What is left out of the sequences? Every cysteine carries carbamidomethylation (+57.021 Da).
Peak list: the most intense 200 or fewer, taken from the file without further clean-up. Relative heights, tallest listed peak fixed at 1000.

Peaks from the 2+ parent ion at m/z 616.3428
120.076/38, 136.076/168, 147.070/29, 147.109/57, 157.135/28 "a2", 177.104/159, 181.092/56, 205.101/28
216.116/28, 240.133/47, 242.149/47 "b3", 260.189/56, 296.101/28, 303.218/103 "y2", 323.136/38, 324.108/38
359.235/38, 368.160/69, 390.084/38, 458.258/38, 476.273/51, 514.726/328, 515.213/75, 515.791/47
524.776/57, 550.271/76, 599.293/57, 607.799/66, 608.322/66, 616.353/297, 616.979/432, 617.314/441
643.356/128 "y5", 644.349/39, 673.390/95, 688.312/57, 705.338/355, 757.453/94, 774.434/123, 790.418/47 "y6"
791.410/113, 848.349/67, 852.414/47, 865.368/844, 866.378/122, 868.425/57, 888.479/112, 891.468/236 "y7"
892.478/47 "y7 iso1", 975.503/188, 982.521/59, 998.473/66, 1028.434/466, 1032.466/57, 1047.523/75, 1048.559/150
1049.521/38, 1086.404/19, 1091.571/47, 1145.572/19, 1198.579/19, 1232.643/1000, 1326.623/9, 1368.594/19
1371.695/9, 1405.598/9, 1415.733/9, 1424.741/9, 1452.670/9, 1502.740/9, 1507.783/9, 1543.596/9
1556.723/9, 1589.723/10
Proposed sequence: AIGVTFPQDKR
Certainty: 90%
Formula: C55H90N16O16; Matched intensity: 8%; Cleavages seen: 5 of 10; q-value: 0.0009; Measured neutral mass: 1230.671 Da

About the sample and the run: Protein cleavage by trypsin.